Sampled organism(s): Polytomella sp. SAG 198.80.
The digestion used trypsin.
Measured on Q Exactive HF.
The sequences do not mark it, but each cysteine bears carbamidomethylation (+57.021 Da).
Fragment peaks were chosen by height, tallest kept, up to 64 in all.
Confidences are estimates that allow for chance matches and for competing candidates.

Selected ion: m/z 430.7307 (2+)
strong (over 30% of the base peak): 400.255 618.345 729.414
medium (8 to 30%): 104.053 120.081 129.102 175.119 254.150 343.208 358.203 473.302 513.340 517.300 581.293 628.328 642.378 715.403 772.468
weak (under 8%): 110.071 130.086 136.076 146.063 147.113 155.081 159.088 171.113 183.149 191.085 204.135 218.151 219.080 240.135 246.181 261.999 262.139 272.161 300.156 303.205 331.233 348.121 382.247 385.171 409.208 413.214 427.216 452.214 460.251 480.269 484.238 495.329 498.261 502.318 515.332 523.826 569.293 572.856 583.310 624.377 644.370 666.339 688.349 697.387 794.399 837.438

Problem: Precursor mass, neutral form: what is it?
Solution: 859.447 Da, from (m/z − 1.00728) × 2.

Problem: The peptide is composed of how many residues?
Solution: 8 residues in total.

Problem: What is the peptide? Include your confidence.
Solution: {"MSELPGVK": "near certain, 99%"}

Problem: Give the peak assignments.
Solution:
- 147.11: y1+
- 246.18: y2+
- 303.21: y3+
- 400.26: y4+
- 513.34: y5+
- 642.38: y6+
- 729.41: y7+
- 219.08: b2+
- 348.12: b3+
- 129.10: y1-H2O+
- 130.09: y1-NH3+
- 382.25: y4-H2O+
- 624.38: y6-H2O+
- 191.09: a2+
- 155.08: int. PG
- 254.15: int. PGV
- 427.22: int. SELP
- 104.05: immonium M

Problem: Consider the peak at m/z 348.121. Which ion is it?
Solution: m/z 348.121 is due to b3+, that is, the first 3 residues (MSE), charge 1+.